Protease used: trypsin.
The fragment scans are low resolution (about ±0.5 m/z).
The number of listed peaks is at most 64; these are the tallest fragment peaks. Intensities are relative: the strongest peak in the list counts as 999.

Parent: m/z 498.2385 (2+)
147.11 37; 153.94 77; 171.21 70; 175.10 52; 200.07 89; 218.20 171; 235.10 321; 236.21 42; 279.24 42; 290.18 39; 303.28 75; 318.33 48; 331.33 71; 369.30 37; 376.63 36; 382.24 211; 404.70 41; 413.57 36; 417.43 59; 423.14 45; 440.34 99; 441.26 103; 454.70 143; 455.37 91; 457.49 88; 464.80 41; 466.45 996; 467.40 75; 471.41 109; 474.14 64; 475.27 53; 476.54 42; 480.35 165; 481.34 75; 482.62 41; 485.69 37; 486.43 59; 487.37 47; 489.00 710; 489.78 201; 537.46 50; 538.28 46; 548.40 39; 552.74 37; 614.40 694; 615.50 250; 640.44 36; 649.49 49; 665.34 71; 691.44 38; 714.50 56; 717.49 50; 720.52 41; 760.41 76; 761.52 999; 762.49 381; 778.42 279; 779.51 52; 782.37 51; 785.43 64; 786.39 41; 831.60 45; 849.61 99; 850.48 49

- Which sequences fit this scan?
  SM[Oxidation]M[Oxidation]PWIAK
How sure: 99%

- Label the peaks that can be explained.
  * 147.11 = y1
* 218.20 = y2
* 235.10 = b2
* 331.33 = y3
* 382.24 = b3
* 454.70 = y7(2+)
* 489.00 = p-18(2+)
* 614.40 = y5
* 615.50 = y5 M+1
* 665.34 = b5
* 760.41 = b6-18
* 761.52 = y6
* 762.49 = y6 M+1
* 778.42 = b6
* 779.51 = b6 M+1

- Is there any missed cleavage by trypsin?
  Count: 0.

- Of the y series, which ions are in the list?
  y1, y2, y3, y5, y6 and y7.

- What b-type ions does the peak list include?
  b2, b3, b5 and b6.

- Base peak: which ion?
  m/z 761.52 is y6: the last 6 residues (MPWIAK), charge 1+.